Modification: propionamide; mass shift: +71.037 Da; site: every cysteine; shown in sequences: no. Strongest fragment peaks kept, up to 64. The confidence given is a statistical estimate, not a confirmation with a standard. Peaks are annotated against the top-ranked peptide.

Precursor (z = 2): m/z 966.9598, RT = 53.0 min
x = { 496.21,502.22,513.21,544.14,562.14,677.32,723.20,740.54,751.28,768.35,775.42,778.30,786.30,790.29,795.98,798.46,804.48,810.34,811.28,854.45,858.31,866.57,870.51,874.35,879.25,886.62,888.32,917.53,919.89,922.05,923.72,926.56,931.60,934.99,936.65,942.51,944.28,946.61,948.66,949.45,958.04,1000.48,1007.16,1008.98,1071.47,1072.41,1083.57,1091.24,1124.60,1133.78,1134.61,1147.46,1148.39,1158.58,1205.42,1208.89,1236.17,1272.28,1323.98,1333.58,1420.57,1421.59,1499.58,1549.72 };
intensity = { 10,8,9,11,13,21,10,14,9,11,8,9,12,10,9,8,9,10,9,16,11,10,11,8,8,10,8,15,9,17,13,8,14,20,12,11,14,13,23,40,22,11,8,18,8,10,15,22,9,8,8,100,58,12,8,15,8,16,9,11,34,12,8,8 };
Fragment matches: {"b5-NH3": 496.21, "b5": 513.21, "y5-H2O": 544.14, "y5": 562.14, "y6": 677.32, "b7-H2O": 768.35, "y13²⁺": 775.42, "b7": 786.30, "y7": 790.29, "prec-H2O²⁺": 958.04, "y10": 1147.46, "y10 M+1": 1148.39, "y11": 1333.58, "y12": 1420.57, "y12 M+1": 1421.59, "y13": 1549.72}
Top candidate: QAIAESWPM(+15.99)ILDDSNAR
How sure: 99%
Modifications: oxidation on M9
Formula: C82H129N23O29S
Explained intensity: 38%
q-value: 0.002
Organism: Mus musculus
Observed mass: 1931.905 Da
Residues the ladder does not order: Q1-A4, P8-I10, D13-R17

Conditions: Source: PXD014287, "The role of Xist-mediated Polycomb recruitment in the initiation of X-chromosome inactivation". This sample is of Mus musculus origin. Experimental condition: strain: male embryonic stem cells, Xist-TetOP; material: differentiating embryonic stem cells; treatment: doxycycline (Xist induction); dose: 1.5 µg/ml; time: day 3 of differentiation; medium: LIF withdrawal differentiation medium (DMEM, 10% FBS); extract: Xist ChIRP pull-down, SDS-PAGE separated. Protease: trypsin. Measured on LTQ Orbitrap Velos. Fragment m/z values are accurate only to about 0.5.